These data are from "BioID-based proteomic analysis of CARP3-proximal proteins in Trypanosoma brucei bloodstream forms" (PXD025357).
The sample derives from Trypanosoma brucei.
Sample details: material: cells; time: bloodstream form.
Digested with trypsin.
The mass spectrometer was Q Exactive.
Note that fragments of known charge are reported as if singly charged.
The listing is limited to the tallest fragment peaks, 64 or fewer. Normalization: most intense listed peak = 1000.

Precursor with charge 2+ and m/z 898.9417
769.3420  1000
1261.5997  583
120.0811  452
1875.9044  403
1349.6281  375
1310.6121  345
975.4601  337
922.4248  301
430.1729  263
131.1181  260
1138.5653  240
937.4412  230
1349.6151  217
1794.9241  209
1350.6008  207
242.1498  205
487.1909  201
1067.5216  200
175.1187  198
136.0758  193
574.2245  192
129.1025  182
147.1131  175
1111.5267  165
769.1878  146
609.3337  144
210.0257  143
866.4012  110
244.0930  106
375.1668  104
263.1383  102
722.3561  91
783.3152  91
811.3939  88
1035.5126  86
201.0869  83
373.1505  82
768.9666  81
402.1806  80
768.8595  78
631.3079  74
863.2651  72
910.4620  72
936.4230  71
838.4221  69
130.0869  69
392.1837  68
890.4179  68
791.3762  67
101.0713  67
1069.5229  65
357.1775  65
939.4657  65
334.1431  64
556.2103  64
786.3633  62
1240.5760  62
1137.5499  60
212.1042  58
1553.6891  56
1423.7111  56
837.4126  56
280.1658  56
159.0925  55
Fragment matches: y1 = 175.1187, y5 = 609.3337, y7 = 811.3939, y8 = 910.4620, y10 = 1111.5267, y13 = 1423.7111, parent-NH3++ = 890.4179, Imm-Q = 101.0713, Imm-F = 120.0811
Top candidate: GSTQLAQNSVSDFSLSR
Confidence in the match: high, 90%
PTMs: none | Theoretical neutral mass: 1795.8701 Da | Precursor mass error: -0.7 ppm | Backbone bonds with an ion: 6 of 16 | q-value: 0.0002 | Species: Trypanosoma brucei | Neutral mass: 1795.869 Da | Residues whose order the peaks leave open: G1-Q4, L5-Q7, N8-S9, S11-D12, F13-S16